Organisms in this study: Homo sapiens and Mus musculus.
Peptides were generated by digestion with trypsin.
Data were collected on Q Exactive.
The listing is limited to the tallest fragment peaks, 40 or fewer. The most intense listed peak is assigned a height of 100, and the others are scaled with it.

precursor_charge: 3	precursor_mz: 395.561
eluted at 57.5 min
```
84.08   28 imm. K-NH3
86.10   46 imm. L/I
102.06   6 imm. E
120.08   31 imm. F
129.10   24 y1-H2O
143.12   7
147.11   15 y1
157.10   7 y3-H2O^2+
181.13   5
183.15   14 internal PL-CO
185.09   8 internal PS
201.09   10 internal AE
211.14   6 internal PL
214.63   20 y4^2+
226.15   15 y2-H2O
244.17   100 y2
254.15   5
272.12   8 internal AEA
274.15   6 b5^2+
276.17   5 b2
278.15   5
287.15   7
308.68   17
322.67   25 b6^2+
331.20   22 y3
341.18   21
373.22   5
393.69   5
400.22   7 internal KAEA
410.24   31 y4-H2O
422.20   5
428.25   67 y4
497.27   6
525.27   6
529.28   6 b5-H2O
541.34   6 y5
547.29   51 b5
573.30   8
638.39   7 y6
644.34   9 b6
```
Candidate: FKAEAPLPSPK
Confidence: 99%
Chemical formula: C56H89N13O15 | Bonds covered: 7 of 10 | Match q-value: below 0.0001 | Neutral mass: 1183.661 Da